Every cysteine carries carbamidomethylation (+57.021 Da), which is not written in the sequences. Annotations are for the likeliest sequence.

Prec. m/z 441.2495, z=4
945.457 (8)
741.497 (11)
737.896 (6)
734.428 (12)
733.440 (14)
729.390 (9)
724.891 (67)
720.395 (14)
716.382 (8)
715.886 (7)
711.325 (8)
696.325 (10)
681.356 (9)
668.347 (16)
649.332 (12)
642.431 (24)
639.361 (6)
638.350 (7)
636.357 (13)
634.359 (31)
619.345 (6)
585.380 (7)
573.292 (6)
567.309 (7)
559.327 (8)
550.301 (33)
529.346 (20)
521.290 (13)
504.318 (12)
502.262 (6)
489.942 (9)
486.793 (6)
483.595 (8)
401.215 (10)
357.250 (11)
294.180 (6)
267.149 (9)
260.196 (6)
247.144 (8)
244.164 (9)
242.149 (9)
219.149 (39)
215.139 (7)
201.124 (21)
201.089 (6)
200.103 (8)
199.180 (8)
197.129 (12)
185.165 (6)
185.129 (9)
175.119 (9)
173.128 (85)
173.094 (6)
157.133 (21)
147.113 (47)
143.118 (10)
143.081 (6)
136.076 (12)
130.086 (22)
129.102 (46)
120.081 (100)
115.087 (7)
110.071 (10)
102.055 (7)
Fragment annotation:
147.113 y1 +K
260.196 y2 +L
357.250 y3 +P
504.318 y4 +F
619.345 y5 +D
720.395 y6 +T
668.347 y11(2+)
724.891 y12(2+) +I
483.595 y12(3+)
521.290 y13(3+) +I
550.301 y14(3+) +S
201.124 b2 +IS
129.102 y1-H2O
130.086 y1-NH3
715.886 y12-H2O(2+)
716.382 y12-NH3(2+)
173.128 a2
102.055 imm. E
120.081 imm. F
Candidate: ISIIDRESKTDFPLK (0.99)
Chemical formula: C79H132N20O25
Calculated monoisotopic mass: 1760.9672 Da
Intensity explained: 53%
Backbone bonds with an ion: 10 of 14
From protein: Coenzyme A biosynthesis bifunctional protein CoaBC (coaBC, A0A6N2VYR2)
Order not fixed by the main ion series: D5-K9

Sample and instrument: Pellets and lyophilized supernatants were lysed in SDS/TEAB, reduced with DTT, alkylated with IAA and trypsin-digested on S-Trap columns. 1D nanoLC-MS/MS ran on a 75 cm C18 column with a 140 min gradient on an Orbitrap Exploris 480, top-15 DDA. Proteolytic enzyme: trypsin. Peptides were fragmented with HCD and the spectra were recorded on Orbitrap Exploris 480.